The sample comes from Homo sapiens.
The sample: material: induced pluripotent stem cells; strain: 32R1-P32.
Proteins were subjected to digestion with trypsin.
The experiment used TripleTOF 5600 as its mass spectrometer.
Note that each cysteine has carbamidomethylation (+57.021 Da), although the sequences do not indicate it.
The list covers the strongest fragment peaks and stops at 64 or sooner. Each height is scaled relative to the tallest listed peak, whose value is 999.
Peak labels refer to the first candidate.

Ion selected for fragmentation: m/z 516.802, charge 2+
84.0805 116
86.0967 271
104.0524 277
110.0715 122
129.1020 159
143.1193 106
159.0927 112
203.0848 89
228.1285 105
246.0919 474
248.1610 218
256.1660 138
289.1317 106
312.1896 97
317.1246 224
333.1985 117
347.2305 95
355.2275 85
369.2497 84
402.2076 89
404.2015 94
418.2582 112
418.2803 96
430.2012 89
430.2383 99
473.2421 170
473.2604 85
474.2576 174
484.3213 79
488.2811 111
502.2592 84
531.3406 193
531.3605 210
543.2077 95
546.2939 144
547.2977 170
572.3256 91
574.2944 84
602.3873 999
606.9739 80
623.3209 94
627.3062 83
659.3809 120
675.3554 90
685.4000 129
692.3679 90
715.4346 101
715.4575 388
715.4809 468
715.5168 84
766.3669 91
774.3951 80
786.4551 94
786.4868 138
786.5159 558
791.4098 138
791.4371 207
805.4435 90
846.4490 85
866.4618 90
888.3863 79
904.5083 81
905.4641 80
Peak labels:
y2 +TK	248.1610
y3 +V	347.2305
y4 +A	418.2582
y5 +L	531.3406
y6 +A	602.3873
y7 +L	715.4809
y8 +A	786.5159
b3 +GGM	246.0919
b4 +A	317.1246
y1-H2O	129.1020
a4	289.1317
internal-ALA	256.1660
internal-ALAL	369.2497
K-NH3 immonium	84.0805
L/I immonium	86.0967
M immonium	104.0524
Sequence: GGMALALAVTK via the M+1 peak, probability 90%
Modified residues: none; Molecular formula: C45H82N12O13S; Calculated mass: 1030.5845 Da; Backbone bonds with an ion: 7 of 10; Residues the ladder does not order: G1-M3, T10-K11